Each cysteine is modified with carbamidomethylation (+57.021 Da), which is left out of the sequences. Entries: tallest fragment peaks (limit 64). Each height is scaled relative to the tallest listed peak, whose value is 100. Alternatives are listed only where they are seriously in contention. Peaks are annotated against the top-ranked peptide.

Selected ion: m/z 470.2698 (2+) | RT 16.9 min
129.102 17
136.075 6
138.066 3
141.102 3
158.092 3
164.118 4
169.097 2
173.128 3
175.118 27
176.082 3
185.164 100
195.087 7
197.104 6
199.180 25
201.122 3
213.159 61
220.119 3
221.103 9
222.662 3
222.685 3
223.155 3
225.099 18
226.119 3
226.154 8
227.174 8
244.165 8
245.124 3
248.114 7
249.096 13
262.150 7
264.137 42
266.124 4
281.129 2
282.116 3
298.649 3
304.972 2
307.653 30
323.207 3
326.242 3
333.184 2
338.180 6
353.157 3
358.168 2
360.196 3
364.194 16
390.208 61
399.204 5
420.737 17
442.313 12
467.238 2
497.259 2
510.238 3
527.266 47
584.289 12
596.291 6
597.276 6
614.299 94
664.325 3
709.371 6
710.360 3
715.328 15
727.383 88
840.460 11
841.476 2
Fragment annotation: 175.118 -> y1+ +R, 262.150 -> y2+ +S, 333.184 -> y3+ +A, 390.208 -> y4+ +G, 527.266 -> y5+ +H, 264.137 -> y5++, 614.299 -> y6+ +S, 307.653 -> y6++, 727.383 -> y7+ +L, 364.194 -> y7++, 840.460 -> y8+ +L, 420.737 -> y8++, 213.159 -> b2+ +VL, 326.242 -> b3+ +L, 158.092 -> y1-NH3+, 245.124 -> y2-NH3+, 510.238 -> y5-NH3+, 596.291 -> y6-H2O+, 597.276 -> y6-NH3+, 298.649 -> y6-H2O++, 709.371 -> y7-H2O+, 710.360 -> y7-NH3+, 185.164 -> a2+, 173.128 -> int. LS-CO, 195.087 -> int. HG, 197.104 -> int. SH-CO, 201.122 -> int. LS, 225.099 -> int. SH, 266.124 -> int. HGA, 338.180 -> int. LSH, 353.157 -> int. SHGA
Candidates: {"VLLSHGASR": "confident, 99%"}
Chemical formula: C40H70N14O12
Calculated mass: 938.5298 Da
Precursor error: -5.0 ppm
Intensity explained: 77%
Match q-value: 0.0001
From protein: BRCA1-associated RING domain protein 1 (Bard1, O70445)
Position in protein: 500-508
Protein's organism: Mus musculus
Apparently also in the isolation window: LLMSHGQR (2+, m/z 471.25): 227.174 -> b2+, 360.196 -> y3+, 497.259 -> y4+, 584.289 -> y5+, 715.328 -> y6+

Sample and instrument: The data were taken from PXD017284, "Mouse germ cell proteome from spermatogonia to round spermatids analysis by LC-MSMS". Sampled organism(s): Mus musculus. Conditions of this sample: material: male germ cells; fraction: fraction 5. The protease here was trypsin. Acquired on Q Exactive HF with HCD.